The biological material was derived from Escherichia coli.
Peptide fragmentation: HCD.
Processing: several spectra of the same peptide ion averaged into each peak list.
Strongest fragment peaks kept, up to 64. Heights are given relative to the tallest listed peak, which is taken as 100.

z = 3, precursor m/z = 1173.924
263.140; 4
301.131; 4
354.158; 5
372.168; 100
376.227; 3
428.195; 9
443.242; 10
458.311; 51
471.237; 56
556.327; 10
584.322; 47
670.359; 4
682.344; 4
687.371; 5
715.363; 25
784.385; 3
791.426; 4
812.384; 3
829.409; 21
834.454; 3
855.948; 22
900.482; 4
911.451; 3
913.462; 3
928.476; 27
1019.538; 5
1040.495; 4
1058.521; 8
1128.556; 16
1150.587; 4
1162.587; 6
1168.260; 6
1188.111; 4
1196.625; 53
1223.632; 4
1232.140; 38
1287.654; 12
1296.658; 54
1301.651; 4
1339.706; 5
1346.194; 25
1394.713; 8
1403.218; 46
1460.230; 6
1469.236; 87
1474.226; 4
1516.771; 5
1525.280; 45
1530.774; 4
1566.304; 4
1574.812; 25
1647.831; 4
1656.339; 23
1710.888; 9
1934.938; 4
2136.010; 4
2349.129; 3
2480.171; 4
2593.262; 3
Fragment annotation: 263.140 is internal YV, 301.131 is internal HY, 354.158 is b3-H2O, 372.168 is b3, 376.227 is internal YVL, 443.242 is a4, 458.311 is y4, 471.237 is b4, 556.327 is a5, 584.322 is b5, 670.359 is y11²⁺, 682.344 is internal PQEVID, 687.371 is a6, 715.363 is b6, 791.426 is y13²⁺, 812.384 is b7-NH3, 829.409 is b7, 834.454 is y7, 855.948 is y14²⁺, 900.482 is a8, 911.451 is b8-NH3, 913.462 is y15²⁺, 928.476 is b8, 1019.538 is y17²⁺, 1040.495 is b9-NH3, 1128.556 is b10, 1168.260 is precursor-NH3³⁺, 1188.111 is y20-NH3²⁺, 1196.625 is y20²⁺, 1223.632 is y21-NH3²⁺, 1232.140 is y21²⁺, 1287.654 is y22-H2O²⁺, 1296.658 is y22²⁺, 1339.706 is y11, 1346.194 is y23²⁺, 1403.218 is y24²⁺, 1460.230 is y25-NH3²⁺, 1474.226 is b25²⁺, 1516.771 is y26-NH3²⁺, 1525.280 is y26²⁺, 1566.304 is y27-NH3²⁺, 1574.812 is y27²⁺, 1647.831 is y28-NH3²⁺, 1656.339 is y28²⁺, 1710.888 is y14
Putative peptide: AHYVLMNVEAPQEVIDELETTFRFNDAVIR (confident)
Modified residues: none
Explained intensity: 84%
Cleavages seen: 17 of 29
Taxon: Escherichia coli
Order taken from the database: A1-H2, P11-E13, V14-I15, L18-E19, T20-R23, F24-N25, A27-R30